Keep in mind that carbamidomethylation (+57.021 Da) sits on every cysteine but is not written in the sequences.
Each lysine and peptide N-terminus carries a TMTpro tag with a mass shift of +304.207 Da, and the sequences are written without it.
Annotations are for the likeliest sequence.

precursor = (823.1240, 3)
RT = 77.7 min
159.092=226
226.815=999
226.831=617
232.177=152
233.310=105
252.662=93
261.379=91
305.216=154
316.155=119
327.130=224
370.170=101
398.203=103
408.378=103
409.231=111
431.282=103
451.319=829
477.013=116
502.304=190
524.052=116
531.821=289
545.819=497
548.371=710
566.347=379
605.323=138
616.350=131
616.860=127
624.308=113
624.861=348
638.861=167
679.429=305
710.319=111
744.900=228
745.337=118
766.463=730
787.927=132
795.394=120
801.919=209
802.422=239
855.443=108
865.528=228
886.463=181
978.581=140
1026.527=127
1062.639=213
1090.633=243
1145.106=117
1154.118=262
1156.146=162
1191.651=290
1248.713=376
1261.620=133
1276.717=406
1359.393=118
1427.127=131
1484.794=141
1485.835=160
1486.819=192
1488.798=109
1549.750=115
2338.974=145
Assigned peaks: y1+ = 451.32; y4+ = 766.46; b7++ = 545.82; b8+ = 1276.72; y2+ = 566.35; a8+ = 1248.71; b3+ = 679.43; y8+ = 1191.65; b7+ = 1090.63; b11++ 13C = 802.42; b10++ = 744.90; y5+ = 865.53; imm W = 159.09; internal PDN = 327.13; a7+ = 1062.64; b11++ = 801.92; b6++ = 502.30; b13-NH3++ = 886.46; b8++ = 638.86; cleaved tag = 305.22; b10+ = 1488.80
Best hit: RFAPLNSWPDNVSLDK (prob. 0.99)
Modifications: only the fixed ones
Calculated monoisotopic mass: 2466.3516 Da
Mass error: -0.6 ppm
Cleavages seen: 9 of 15
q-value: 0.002

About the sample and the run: Protease for the digest: trypsin. The peptides were measured on Orbitrap Fusion Lumos.